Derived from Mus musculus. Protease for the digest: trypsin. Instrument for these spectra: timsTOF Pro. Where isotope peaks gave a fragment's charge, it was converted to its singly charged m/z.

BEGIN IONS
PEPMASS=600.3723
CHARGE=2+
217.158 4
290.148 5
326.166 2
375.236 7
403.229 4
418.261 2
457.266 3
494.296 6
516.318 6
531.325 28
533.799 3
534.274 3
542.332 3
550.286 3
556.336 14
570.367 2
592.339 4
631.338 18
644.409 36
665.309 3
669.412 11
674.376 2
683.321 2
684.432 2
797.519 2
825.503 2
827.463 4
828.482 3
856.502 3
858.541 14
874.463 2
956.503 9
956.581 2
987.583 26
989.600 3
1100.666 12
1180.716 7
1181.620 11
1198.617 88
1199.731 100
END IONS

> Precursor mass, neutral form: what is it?
It comes to 1198.730 Da, via (m/z − 1.00728) × 2.

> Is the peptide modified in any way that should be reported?
Yes: hydroxyisobutyrylation on K4.

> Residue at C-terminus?
Arginine, symbol R.

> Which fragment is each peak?
m/z 375.24: y3 +TVR
m/z 531.33: y5 +GV
m/z 644.41: y6 +L
m/z 858.54: y7 +K[hydroxyisobutyryl]
m/z 987.58: y8 +E
m/z 494.30: y8++
m/z 1100.67: y9 +L
m/z 556.34: b4
m/z 669.41: b5 +L
m/z 825.50: b7 +GV
m/z 797.52: a7
m/z 1199.73: precursor
m/z 457.27: int(LEK[hydroxyisobutyryl])

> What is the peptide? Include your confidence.
VLEK[hydroxyisobutyryl]LGVTVR [0.90]

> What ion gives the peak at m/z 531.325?
The peak at m/z 531.325 is assigned to y5, which represents the last 5 residues (GVTVR), charge 1+.

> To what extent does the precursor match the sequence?
Calculation gives m/z 600.3715, hence an error of +1.3 ppm.